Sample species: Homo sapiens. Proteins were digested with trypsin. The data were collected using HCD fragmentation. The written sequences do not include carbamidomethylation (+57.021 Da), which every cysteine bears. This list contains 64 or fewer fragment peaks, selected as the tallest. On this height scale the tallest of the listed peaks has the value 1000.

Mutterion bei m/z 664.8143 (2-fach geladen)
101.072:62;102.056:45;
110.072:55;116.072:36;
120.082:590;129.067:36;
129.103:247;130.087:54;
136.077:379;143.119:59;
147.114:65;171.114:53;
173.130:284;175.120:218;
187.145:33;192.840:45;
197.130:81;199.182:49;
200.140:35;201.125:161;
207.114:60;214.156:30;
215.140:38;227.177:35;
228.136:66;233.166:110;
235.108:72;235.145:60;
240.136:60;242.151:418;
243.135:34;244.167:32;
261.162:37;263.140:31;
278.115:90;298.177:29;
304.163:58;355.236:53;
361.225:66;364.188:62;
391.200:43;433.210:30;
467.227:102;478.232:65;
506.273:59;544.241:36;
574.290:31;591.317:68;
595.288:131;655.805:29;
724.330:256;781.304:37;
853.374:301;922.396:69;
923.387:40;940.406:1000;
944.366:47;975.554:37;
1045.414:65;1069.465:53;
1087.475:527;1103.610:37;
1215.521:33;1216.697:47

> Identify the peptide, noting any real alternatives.
1. AGLFSQ[+0.9840]EQYER | very strong

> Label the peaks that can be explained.
175.120 y1 +R, 304.163 y2 +E, 467.227 y3 +Y, 595.288 y4 +Q, 724.330 y5 +E, 853.374 y6 +Q[+0.9840], 940.406 y7 +S, 1087.475 y8 +F, 544.241 y8(2+), 129.067 b2 +AG, 242.151 b3 +L, 922.396 y7-18, 923.387 y7-17, 1069.465 y8-18, 101.072 a2, 214.156 a3, 655.805 parent-18(2+), 143.119 internal GL-28, 171.114 internal GL, 207.114 internal FS-28, 233.166 internal LF-28, 235.108 internal FS, 261.162 internal LF, 102.056 immonium E, 120.082 immonium F, 136.077 immonium Y

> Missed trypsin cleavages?
Zero.